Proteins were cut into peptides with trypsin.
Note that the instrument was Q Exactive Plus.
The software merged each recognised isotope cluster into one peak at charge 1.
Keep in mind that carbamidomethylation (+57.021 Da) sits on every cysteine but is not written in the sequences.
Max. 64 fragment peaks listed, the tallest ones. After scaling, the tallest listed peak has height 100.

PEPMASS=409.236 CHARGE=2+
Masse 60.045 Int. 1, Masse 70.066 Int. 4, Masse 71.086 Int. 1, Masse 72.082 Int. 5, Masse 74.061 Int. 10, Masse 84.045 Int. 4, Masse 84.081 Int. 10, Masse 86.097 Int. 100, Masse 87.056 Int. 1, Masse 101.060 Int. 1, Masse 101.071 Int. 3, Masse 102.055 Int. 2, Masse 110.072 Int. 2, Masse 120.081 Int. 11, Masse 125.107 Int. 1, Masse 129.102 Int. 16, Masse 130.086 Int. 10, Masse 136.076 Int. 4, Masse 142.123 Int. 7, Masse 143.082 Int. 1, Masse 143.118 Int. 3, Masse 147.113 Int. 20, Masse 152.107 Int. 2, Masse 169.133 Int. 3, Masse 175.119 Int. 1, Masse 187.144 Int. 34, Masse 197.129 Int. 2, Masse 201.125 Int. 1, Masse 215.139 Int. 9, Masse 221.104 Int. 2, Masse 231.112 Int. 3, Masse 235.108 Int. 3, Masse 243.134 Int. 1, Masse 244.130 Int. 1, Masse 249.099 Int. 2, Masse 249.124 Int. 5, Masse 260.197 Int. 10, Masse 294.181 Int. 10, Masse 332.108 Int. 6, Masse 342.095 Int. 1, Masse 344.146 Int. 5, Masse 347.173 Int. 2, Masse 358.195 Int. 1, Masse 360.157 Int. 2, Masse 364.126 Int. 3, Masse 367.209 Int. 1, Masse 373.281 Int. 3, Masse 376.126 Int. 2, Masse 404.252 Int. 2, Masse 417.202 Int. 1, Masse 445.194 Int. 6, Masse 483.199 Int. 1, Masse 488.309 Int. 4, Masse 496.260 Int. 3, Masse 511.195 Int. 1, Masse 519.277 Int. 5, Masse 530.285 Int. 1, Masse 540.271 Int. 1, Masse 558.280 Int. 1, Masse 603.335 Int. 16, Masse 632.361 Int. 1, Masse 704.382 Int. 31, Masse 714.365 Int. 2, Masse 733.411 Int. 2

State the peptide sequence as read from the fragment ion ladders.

Neutral mass 816.457 Da (precursor m/z 409.236, 2+).

y ladder, starting at 19.018 for water plus a proton, read from the C-terminus:
y1 147.113: +128.095 = K
y2 260.197: +113.084 = L/I
y3 373.281: +113.084 = L/I
y4 488.309: +115.028 = D
y5 603.335: +115.026 = D
y6 704.382: +101.047 = T
Taking the last y ion from MH+ leaves 113.08 = L/I

We read the b series from the N-terminus, starting from a proton (1.007):
b2 215.139: +214.132 = possibly L/I + T (order not shown)
b4 445.194: +230.055 = a mass that would fit D + D
b5 558.280: +113.086 = L/I
From the final b ion to the whole peptide (MH+ minus water): 241.17 = possibly K + L/I (order not shown)

The spectrum matches LTDDILK, whose calculated mass is 816.459 Da. The mass differences alone cannot distinguish L from I.

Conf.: 99%
Assignments: T immonium = 74.061, K-NH3 immonium = 84.081, L/I immonium = 86.097, y1-H2O = 129.102, y1-NH3 = 130.086, y1 = 147.113, a2 = 187.144, b2-H2O = 197.129, b2 = 215.139, y2 = 260.197, int TDD = 332.108, int DDI = 344.146, y3 = 373.281, a4 = 417.202, b4 = 445.194, y4 = 488.309, a5 = 530.285, b5-H2O = 540.271, b5 = 558.280, y5 = 603.335, y6 = 704.382